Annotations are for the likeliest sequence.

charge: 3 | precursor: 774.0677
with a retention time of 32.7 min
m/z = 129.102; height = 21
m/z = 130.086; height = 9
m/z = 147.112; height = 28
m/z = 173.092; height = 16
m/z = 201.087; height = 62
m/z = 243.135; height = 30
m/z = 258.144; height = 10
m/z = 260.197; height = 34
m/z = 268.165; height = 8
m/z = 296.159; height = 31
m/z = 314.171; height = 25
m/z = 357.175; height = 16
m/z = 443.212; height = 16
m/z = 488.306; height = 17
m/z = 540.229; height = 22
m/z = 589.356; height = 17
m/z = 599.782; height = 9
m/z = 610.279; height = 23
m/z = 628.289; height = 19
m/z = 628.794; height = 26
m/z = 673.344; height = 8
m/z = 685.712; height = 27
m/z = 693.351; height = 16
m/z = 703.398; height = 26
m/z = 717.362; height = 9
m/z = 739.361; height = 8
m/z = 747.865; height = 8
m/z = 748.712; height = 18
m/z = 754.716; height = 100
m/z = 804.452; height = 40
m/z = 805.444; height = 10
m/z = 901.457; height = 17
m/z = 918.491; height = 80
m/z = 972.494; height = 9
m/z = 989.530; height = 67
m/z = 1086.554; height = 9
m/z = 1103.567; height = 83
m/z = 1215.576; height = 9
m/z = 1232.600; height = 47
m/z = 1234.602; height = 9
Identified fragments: 147.112 y1 +K, 260.197 y2 +L, 488.306 y4 +EV, 589.356 y5 +T, 703.398 y6 +N, 804.452 y7 +T, 918.491 y8 +N, 989.530 y9 +A, 1103.567 y10 +N, 1232.600 y11 +E, 673.344 y12++ +L, 129.102 y1-H2O, 130.086 y1-NH3, 901.457 y8-NH3, 972.494 y9-NH3, 1086.554 y10-NH3, 1215.576 y11-NH3, 693.351 b12-NH3++, 173.092 internal EA-CO, 201.087 internal EA, 243.135 internal IE, 296.159 internal EAL-H2O, 314.171 internal EAL, 357.175 internal LEN, 443.212 internal EALE
Match: TIEFQREALENANTNTEVLK
Match confidence: confident
Other possibilities: none close
Chemical formula: C99H162N28O36
Monoisotopic mass: 2319.1707 Da
Share of listed intensity explained: 71%
Bond coverage: 11 of 19
Protein: Charged multivesicular body protein 4b (CHMP4B, Q9H444)
Precursor neutral mass: 2319.181 Da

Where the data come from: Sample organism: Homo sapiens. Fragmentation method: HCD.